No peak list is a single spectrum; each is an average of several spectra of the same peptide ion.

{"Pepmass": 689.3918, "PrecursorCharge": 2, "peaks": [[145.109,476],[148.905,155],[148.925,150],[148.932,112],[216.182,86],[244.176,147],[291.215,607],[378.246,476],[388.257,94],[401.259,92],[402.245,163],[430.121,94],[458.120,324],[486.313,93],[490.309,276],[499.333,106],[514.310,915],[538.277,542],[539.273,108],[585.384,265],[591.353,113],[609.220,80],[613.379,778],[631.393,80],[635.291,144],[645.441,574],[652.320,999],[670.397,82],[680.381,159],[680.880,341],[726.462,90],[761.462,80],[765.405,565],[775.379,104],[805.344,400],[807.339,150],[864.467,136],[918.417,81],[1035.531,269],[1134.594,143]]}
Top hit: [iTRAQ4plex]-VVGNVINC[Carbamidomethyl]SK[iTRAQ4plex]
Reliability: confident
Other contenders: none in contention
Share of listed intensity explained: 69%
Bond coverage: 8 of 9
Residues whose order the peaks leave open: G3-N4
Ion assignments: whole tag 145.11; a1 216.18; b1 244.18; y1 291.22; y2 378.25; a4 486.31; b4 514.31; y3 538.28; y3 isotope 539.27; a5 585.38; b5 613.38; y4-NH3 635.29; y4 652.32; precursor-H2O++ 680.38; precursor-NH3++ 680.88; b6 726.46; y5 765.41; y6 864.47; y8 1035.53; y9 1134.59

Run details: Species sampled: Plasmodium falciparum. Precursors were fragmented using HCD.